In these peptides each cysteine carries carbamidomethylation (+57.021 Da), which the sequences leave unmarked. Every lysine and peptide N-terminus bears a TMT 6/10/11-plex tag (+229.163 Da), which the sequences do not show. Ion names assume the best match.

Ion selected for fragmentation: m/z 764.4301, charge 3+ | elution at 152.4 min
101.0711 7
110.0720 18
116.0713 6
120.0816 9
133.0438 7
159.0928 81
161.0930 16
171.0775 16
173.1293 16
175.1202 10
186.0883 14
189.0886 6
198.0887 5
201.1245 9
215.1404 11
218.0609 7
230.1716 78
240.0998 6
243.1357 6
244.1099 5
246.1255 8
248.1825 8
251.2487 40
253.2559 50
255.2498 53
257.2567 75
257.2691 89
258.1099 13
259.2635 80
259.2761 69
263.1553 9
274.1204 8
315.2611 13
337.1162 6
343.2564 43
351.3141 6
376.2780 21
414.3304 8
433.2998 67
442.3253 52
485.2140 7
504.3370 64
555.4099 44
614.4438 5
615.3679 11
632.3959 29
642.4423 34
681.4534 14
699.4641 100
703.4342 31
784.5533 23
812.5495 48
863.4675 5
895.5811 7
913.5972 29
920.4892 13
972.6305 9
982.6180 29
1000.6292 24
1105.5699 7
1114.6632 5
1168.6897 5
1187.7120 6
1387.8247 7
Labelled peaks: 101.0711 imm. Q; 133.0438 imm. C(cam); 159.0928 imm. W; 161.0930 TS-CO internal; 171.0775 TS-H2O internal; 173.1293 LS-CO internal; 186.0883 GQ internal; 189.0886 TS internal; 201.1245 LS internal; 215.1404 IT internal; 218.0609 GC internal; 230.1716 cleaved tag; 244.1099 WG internal; 246.1255 SW-CO internal; 274.1204 SW internal; 315.2611 a1+; 343.2564 b1+; 376.2780 y1+; 414.3304 a2+; 433.2998 y2+; 442.3253 b2+; 504.3370 y3+; 555.4099 b3+; 614.4438 a4+; 615.3679 y4-NH3+; 632.3959 y4+; 642.4423 b4+; 681.4534 b5-H2O+; 699.4641 b5+; 703.4342 y5+; 784.5533 a6+; 812.5495 b6+; 863.4675 y6+; 895.5811 b7-H2O+; 913.5972 b7+; 920.4892 y7+; 972.6305 a8+; 982.6180 b8-H2O+; 1000.6292 b8+; 1105.5699 y9+; 1168.6897 b9-H2O+
Peptide call: LVLSGITSWGQGCAQAGK
Confidence: secure, 99%
Could also be: none
PTMs: only the fixed ones
Chemical formula: C95[13C]8H169N25[15N]2O29S
Mass error: +7.6 ppm
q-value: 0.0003
Protein: Trypsin (MGAL_10B010590, A0A8B6E662)
Position in protein: 239-256
Taxon: Mytilus galloprovincialis
Neutral mass: 2290.268 Da
Order taken from the database: G10-Q11

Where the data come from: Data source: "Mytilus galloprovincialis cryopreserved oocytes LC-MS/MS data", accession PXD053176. The sample originates from Mytilus galloprovincialis. Protein extraction, acetone precipitation, TCEP reduction, iodoacetamide alkylation, trypsin digestion, TMT10plex labelling, multiplexing and pre-fractionation into 8 fractions; LC-ESI-MS/MS on an LTQ Orbitrap Elite. The sample: material: oocytes; multiplexed conditions: seawater control, DMSO 1.5 M, ethylene glycol 1.5 M, each cryoprotectant with flash freezing or monitored slow freezing; fraction: 8. Peptides were produced with trypsin as the protease. Tandem mass spectra were obtained on LTQ Orbitrap Elite.